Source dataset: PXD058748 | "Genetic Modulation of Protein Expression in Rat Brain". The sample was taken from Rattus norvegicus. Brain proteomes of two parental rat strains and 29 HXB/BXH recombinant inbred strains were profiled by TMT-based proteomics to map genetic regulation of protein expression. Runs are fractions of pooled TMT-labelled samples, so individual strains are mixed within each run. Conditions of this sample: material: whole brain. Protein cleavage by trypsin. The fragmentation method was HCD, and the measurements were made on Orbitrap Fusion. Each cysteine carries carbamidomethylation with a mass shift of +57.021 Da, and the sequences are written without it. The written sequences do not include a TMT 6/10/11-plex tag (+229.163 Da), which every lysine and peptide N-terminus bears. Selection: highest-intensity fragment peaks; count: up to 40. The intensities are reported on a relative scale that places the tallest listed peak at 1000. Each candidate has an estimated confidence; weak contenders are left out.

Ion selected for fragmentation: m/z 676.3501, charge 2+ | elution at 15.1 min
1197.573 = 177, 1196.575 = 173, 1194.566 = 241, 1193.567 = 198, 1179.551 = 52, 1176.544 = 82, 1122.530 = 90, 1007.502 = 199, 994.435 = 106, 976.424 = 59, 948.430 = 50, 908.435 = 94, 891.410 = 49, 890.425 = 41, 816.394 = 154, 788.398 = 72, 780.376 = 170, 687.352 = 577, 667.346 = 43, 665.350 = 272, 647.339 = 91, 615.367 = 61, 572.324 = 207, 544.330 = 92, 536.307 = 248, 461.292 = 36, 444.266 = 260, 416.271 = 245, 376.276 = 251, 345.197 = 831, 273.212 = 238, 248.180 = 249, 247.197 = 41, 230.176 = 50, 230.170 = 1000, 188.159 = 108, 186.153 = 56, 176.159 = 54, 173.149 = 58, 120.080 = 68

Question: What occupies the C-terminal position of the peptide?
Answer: Lysine, K.

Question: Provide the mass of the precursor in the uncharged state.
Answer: 1350.686 Da, where the mass equals 2 times (m/z − 1.00728).

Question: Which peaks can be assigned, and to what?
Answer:
376.276,y1+ +K
536.307,y2+ +C
665.350,y3+ +E
780.376,y4+ +D
908.435,y5+ +Q
1007.502,y6+ +V
345.197,b1+ +D
444.266,b2+ +V
572.324,b3+ +Q
687.352,b4+ +D
816.394,b5+ +E
976.424,b6+ +C
647.339,y3-H2O+
890.425,y5-H2O+
891.410,y5-NH3+
416.271,a2+
544.330,a3+
788.398,a5+
948.430,a6+
667.346,p-H2O++
230.170,whole tag

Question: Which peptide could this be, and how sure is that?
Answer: DVQDECK (0.99)

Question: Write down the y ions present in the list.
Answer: y1, y2, y3, y4, y5 and y6.